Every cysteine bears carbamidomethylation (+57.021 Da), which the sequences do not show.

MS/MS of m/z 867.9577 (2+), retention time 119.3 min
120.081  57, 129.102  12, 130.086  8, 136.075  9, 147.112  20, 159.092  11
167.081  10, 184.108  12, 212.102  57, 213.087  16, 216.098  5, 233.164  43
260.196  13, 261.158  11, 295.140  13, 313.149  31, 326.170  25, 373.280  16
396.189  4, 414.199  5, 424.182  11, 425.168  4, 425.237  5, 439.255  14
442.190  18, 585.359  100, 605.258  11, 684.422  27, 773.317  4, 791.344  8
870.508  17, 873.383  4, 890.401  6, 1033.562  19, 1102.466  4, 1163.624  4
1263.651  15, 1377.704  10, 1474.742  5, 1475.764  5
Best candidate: IFPNTEYWVPDLLK (99%)
PTMs: none
Precursor mass error: -1.2 ppm
Explained intensity: 90%
Taxon: Danio rerio
Residues whose order the peaks leave open: I1-F2, T5-E6, P10-D11
Ions assigned:
120.081  57 <Imm-F>, 129.102  12 <y1-H2O+>, 130.086  8 <y1-NH3+>, 136.075  9 <Imm-Y>, 147.112  20 <y1+>, 159.092  11 <Imm-W>
167.081  10 <?>, 184.108  12 <PN-CO internal>, 212.102  57 <PN internal>, 213.087  16 <PD internal>, 216.098  5 <NT internal>, 233.164  43 <a2+>
260.196  13 <y2+>, 261.158  11 <b2+>, 295.140  13 <PNT-H2O internal>, 313.149  31 <PNT internal>, 326.170  25 <PDL internal>, 373.280  16 <y3+>
396.189  4 <?>, 414.199  5 <?>, 424.182  11 <?>, 425.168  4 <?>, 425.237  5 <VPDL internal>, 439.255  14 <PDLL internal>
442.190  18 <PNTE internal>, 585.359  100 <y5+>, 605.258  11 <PNTEY internal>, 684.422  27 <y6+>, 773.317  4 <?>, 791.344  8 <?>
870.508  17 <y7+>, 873.383  4 <?>, 890.401  6 <?>, 1033.562  19 <y8+>, 1102.466  4 <?>, 1163.624  4 <?>
1263.651  15 <y10+>, 1377.704  10 <y11+>, 1474.742  5 <y12+>, 1475.764  5 <?>

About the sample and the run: In terms of species, the sample is from Danio rerio. The protein sample was treated with trypsin for digestion. Data were collected on Q Exactive.